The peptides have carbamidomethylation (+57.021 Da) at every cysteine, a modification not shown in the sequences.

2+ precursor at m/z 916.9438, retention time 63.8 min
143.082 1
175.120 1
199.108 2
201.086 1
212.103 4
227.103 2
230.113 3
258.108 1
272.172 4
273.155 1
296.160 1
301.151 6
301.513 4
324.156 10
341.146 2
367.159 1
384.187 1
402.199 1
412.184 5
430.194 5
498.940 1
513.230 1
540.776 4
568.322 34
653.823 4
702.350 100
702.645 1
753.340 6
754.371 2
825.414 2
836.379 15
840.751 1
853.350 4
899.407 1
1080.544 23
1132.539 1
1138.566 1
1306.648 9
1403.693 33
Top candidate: GTAAEPPEPGTAADPAQPR - confident, 99%
Mods: none
Formula: C77H121N23O29
Calculated monoisotopic mass: 1831.8701 Da
Matched intensity: 87%
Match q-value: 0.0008
From protein: Translation initiation factor eIF2B subunit delta (EIF2B4, A0A8V0Y022)
Observed mass: 1831.873 Da
Order not shown by the fragments: G1-A3, P7-E8, P9-D14, P15-Q17
Peak identities:
int. AA 143.082
y1 175.120
int. EP-CO 199.108
int. AE 201.086
b3-H2O 212.103
int. EP 227.103
b3 230.113
int. AAD 258.108
y2 272.172
a4 273.155
b4 301.151
int. EPP 324.156
a5 402.199
b5-H2O 412.184
b5 430.194
int. PGTAAD 513.230
y11++ 540.776
y5 568.322
y13++ 653.823
y14++ 702.350
b8 753.340
y11 1080.544
y13 1306.648
y14 1403.693

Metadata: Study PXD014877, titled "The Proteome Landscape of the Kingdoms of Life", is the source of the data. Recorded for this sample: organism: Gallus gallus; fraction: high-pH fraction 7. The peptides result from digestion with trypsin. The measurements used Q Exactive as the mass spectrometer and HCD for fragmentation.